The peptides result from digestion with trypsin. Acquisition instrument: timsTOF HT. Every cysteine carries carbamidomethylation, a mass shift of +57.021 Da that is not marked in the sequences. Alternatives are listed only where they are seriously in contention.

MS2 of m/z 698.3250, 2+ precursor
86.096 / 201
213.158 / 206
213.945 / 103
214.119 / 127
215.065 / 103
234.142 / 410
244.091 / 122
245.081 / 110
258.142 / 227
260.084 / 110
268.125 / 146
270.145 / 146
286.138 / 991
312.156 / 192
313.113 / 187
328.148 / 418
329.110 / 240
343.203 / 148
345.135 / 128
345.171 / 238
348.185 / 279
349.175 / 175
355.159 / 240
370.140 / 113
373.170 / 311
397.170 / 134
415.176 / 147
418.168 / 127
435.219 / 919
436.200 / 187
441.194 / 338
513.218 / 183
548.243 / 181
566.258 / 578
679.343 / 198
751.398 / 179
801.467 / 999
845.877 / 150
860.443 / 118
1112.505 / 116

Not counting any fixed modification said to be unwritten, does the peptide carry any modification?
Negative.

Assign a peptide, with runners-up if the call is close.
{"GDLSSADAIMSNSK": "99%"}

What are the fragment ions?
234.142 → y2
348.185 → y3
435.219 → y4
566.258 → y5
679.343 → y6
286.138 → b3
373.170 → b4
548.243 → y5-H2O
268.125 → b3-H2O
355.159 → b4-H2O
258.142 → a3
86.096 → imm(L/I)

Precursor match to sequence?
Compared with the calculated m/z (698.3247), the error amounts to +0.5 ppm.

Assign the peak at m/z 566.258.
The ion at m/z 566.258 is y5, corresponding to the last 5 residues (MSNSK), charge 1+.

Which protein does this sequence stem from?
Globin A1 (GLNA1, M3WVZ4, Felis catus), residues 47 to 60.